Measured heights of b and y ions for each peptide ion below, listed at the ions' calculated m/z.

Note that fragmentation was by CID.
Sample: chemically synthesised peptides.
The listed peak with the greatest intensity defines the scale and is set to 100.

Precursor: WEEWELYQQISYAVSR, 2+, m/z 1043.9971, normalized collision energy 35
-----
316.129 4 = b2
361.219 8 = y3
432.257 26 = y4
445.172 14 = b3
462.251 2 = y8++
595.320 34 = y5
607.812 2 = y10++
631.251 9 = b4
664.354 2 = y11++
682.352 95 = y6
760.294 14 = b5
795.436 41 = y7
821.915 7 = y13++
873.378 29 = b6
886.436 10 = y14++
923.495 50 = y8
950.957 4 = y15++
1036.441 2 = b7
1051.553 42 = y9
1164.500 25 = b8
1214.616 100 = y10
1292.558 18 = b9
1327.700 57 = y11
1405.642 47 = b10
1456.743 35 = y12
1492.674 17 = b11
1642.822 14 = y13
1655.738 11 = b12
1726.775 9 = b13
1771.865 3 = y14
1825.843 23 = b14
1912.875 3 = b15
-----

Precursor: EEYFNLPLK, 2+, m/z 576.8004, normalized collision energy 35
-----
259.092 5 = b2
260.197 4 = y2
357.250 100 = y3
422.156 2 = b3
447.758 57 = y7++
470.334 82 = y4
512.279 2 = y8++
584.377 73 = y5
683.267 3 = b5
731.445 50 = y6
796.351 5 = b6
894.508 26 = y7
1006.488 3 = b8
-----

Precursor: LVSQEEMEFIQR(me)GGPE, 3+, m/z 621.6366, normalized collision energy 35
-----
245.113 30 = y2
302.135 5 = y3
329.169 6 = y6++
359.156 30 = y4
385.711 7 = y7++
428.250 1 = b4
459.246 15 = y8++
523.767 4 = y9++
529.273 37 = y5
557.293 7 = b5
589.287 33 = y10++
653.808 1 = y11++
657.331 43 = y6
686.336 5 = b6
718.330 1 = y12++
752.877 56 = b12++
770.416 14 = y7
781.388 15 = b13++
782.359 4 = y13++
809.898 100 = b14++
817.376 6 = b7
825.875 12 = y14++
858.425 2 = b15++
917.484 6 = y8
946.419 18 = b8
1093.487 22 = b9
1206.571 1 = b10
-----

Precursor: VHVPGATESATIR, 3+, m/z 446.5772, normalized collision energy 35
-----
175.119 8 = y1
237.135 20 = b2
274.164 16 = y5++
288.203 16 = y2
331.685 32 = b7++
336.203 16 = b3
338.685 12 = y6++
389.251 88 = y3
396.206 68 = b8++
439.722 12 = b9++
460.288 48 = y4
475.241 44 = b10++
525.764 24 = b11++
547.320 100 = y5
561.314 36 = b6
582.306 4 = b12++
662.362 20 = b7
676.362 20 = y6
791.405 12 = b8
-----

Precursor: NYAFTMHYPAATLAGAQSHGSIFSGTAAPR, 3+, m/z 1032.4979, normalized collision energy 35
-----
343.209 3 = y3
349.151 7 = b3
414.246 3 = y4
433.187 2 = b7++
496.219 3 = b4
514.718 1 = b8++
515.294 2 = y5
563.245 2 = b9++
572.315 6 = y6
597.267 5 = b5
598.763 2 = b10++
600.810 13 = y12++
644.326 6 = y13++
659.347 18 = y7
684.806 3 = b12++
708.355 2 = y14++
728.307 6 = b6
741.348 2 = b13++
743.873 5 = y15++
772.384 11 = y16++
776.866 2 = b14++
805.377 2 = b15++
806.416 28 = y8
807.903 20 = y17++
840.896 2 = b16++
864.445 7 = y18++
865.366 25 = b7
904.925 4 = b17++
914.969 7 = y19++
919.500 13 = y9
948.441 6 = b18++
950.487 8 = y20++
1006.532 23 = y10
1016.970 20 = b19++
1034.532 6 = y22++
1045.481 7 = b20++
1063.553 46 = y11
1088.997 4 = b21++
1116.064 75 = y23++
1125.482 2 = b9
1145.539 8 = b22++
1184.593 100 = y24++
1196.519 2 = b10
1200.612 22 = y12
1219.073 4 = b23++
1250.114 39 = y25++
1262.589 6 = b24++
1267.556 4 = b11
1287.644 29 = y13
1291.100 2 = b25++
1300.637 43 = y26++
1341.624 2 = b26++
1368.604 4 = b12
1374.172 22 = y27++
1409.690 12 = y28++
1415.703 13 = y14
1461.187 3 = b29++
1481.688 3 = b13
1486.740 3 = y15
1491.222 1 = y29++
1543.761 13 = y16
1552.725 4 = b14
1609.747 1 = b15
1614.798 5 = y17
1680.784 6 = b16
1727.882 2 = y18
1808.842 3 = b17
1828.930 2 = y19
1895.875 4 = b18
-----